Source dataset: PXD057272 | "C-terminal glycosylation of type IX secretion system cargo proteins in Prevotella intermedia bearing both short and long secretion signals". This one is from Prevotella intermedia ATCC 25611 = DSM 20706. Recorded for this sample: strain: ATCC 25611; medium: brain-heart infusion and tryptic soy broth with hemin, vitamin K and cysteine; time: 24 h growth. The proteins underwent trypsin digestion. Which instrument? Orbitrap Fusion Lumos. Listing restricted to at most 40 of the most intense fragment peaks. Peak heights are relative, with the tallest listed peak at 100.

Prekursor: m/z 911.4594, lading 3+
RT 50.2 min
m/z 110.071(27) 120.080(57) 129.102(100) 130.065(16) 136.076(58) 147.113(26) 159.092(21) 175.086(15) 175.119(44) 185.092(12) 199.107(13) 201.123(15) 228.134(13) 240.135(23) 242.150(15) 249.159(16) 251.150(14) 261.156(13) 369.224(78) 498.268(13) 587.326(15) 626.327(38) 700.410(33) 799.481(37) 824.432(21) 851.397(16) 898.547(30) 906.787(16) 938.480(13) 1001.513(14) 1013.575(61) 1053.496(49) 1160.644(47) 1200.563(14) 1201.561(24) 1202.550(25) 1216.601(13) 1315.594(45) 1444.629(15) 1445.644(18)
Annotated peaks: no ion series assigned
Hits: unknown
Measured neutral mass: 2731.356 Da